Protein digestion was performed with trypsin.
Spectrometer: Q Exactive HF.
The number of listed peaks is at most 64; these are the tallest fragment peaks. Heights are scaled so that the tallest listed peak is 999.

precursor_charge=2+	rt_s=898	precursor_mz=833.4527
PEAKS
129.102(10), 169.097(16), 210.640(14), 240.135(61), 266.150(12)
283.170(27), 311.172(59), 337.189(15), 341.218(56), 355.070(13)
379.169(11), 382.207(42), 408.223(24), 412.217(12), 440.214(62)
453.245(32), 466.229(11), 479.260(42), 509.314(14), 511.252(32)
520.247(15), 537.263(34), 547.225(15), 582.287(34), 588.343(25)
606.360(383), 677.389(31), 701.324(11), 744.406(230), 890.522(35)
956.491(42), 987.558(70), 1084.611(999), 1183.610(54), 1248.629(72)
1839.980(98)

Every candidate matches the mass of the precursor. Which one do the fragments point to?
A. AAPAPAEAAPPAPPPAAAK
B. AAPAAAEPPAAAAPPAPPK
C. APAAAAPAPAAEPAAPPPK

Answer: B
Matched b and y ions per candidate: 5 for A, 12 for B and 8 for C.

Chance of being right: 99%
Matched peaks: 341.218: y3, 509.314: y5, 606.360: y6, 677.389: y7, 890.522: y10, 987.558: y11, 1084.611: y12, 240.135: b3, 311.172: b4, 382.207: b5, 453.245: b6, 582.287: b7, 129.102: y1-H2O, 169.097: internal AP, 266.150: internal PPA, 337.189: internal PPAA, 408.223: internal PPAAA, 440.214: internal PAAAE, 479.260: internal PPAAAA, 537.263: internal PAAAEP